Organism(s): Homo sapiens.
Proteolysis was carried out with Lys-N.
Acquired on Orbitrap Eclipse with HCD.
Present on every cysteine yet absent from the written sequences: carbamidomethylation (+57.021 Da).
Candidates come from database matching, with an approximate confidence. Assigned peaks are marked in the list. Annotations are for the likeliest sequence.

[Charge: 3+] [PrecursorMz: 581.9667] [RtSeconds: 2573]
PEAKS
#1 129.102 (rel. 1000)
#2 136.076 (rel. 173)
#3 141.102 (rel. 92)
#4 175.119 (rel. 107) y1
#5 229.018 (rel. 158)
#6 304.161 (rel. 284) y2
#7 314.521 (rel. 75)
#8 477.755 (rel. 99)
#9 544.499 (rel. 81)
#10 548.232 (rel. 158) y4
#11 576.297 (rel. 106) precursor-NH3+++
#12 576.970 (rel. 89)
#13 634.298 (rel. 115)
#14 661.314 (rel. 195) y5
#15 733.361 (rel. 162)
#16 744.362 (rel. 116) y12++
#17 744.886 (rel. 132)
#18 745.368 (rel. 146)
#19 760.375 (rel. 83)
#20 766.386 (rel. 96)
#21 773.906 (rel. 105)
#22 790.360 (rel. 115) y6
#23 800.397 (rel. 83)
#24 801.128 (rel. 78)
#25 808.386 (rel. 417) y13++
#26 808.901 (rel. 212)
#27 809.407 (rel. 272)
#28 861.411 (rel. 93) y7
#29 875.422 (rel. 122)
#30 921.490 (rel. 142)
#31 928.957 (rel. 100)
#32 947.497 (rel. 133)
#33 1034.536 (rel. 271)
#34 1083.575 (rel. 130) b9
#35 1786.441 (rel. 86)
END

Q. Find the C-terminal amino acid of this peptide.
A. Arginine (R)

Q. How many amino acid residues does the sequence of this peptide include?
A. Its length is 14 residues.

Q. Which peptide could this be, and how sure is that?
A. KQVRELEAELEDER (prob. 0.99)

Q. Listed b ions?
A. b9.